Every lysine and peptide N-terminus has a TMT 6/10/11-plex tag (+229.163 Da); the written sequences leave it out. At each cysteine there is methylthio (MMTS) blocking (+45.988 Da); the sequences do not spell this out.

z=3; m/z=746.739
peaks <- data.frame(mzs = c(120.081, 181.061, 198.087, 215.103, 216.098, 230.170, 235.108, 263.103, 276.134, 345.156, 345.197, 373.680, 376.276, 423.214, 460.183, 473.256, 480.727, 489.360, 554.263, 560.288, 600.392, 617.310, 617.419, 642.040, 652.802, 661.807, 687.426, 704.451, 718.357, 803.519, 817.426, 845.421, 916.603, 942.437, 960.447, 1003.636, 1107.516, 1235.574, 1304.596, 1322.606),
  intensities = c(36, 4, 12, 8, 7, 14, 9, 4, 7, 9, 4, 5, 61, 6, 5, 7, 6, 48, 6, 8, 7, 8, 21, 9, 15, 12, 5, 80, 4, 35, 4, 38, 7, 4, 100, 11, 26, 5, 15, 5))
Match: DQSGEVDFQSLVSQLK 0.99
Modifications: only the fixed ones
Formula: C92[13C]8H162N22[15N]2O33
Share of listed intensity explained: 88%
Cleavages seen: 14 of 15
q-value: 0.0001
Species: Mus musculus
Precursor neutral mass: 2237.195 Da
Annotation:
376.276	y1 +K
489.360	y2 +L
617.419	y3 +Q
704.451	y4 +S
803.519	y5 +V
916.603	y6 +L
1003.636	y7 +S
345.197	b1 +D
473.256	b2 +Q
560.288	b3 +S
617.310	b4 +G
845.421	b6 +EV
960.447	b7 +D
1107.516	b8 +F
1235.574	b9 +Q
1322.606	b10 +S
600.392	y3-NH3
687.426	y4-NH3
942.437	b7-H2O
1304.596	b10-H2O
817.426	a6
198.087	QS-H2O internal
215.103	VD internal
216.098	QS internal
235.108	DF-CO internal
263.103	DF internal
276.134	FQ internal
120.081	imm(F)
230.170	cleaved tag

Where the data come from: The sample comes from Mus musculus. Conditions of this sample: strain: C57BL/6J; material: quadriceps muscle; extract: TiO2 phosphopeptide enrichment (acetyl-lysine flow-through); sex: male; mixed groups: young, aged, aged + Corylin, pooled reference. The digest was prepared with trypsin. The mass spectrometer was Orbitrap Fusion Lumos.